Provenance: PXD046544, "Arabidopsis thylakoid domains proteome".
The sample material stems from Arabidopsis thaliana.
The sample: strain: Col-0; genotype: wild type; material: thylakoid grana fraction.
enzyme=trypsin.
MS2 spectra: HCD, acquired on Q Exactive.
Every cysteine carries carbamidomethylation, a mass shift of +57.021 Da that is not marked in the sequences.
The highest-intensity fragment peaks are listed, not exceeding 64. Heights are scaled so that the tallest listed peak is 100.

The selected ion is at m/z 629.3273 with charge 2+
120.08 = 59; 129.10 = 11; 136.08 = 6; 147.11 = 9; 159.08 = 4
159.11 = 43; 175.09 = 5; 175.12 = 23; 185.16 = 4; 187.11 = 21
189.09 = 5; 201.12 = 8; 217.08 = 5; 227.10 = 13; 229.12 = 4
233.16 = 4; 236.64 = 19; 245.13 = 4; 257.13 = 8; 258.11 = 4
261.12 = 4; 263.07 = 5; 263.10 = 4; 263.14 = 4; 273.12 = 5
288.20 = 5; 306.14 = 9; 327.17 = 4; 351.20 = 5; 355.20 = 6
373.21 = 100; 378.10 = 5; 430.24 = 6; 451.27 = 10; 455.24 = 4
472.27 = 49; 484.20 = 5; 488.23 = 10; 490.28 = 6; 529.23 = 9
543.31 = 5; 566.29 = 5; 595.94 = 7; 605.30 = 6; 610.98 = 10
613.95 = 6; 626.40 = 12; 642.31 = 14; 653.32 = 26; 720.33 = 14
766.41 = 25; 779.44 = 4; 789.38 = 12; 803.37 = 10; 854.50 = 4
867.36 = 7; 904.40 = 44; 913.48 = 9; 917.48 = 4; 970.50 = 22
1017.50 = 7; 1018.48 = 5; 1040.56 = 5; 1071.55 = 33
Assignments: 175.12 -> y1 | 451.27 -> y3 | 566.29 -> y4 | 653.32 -> y5 | 327.17 -> y5²⁺ | 766.41 -> y6 | 913.48 -> y7 | 970.50 -> y8 | 1071.55 -> y9 | 187.11 -> b2 | 789.38 -> b8-H2O | 159.11 -> a2 | 306.14 -> int(TGF) | 120.08 -> Imm-F | 136.08 -> Imm-Y
Candidate peptides: {"SVTGFLSDLYR": "very strong, 99%"}
PTMs: none; Molecular formula: C57H88N14O18; Calculated mass: 1256.6401 Da; Mass error: -0.0 ppm; Share of listed intensity explained: 38%; Neutral mass: 1256.640 Da; Order taken from the database: S1-V2, L9-Y10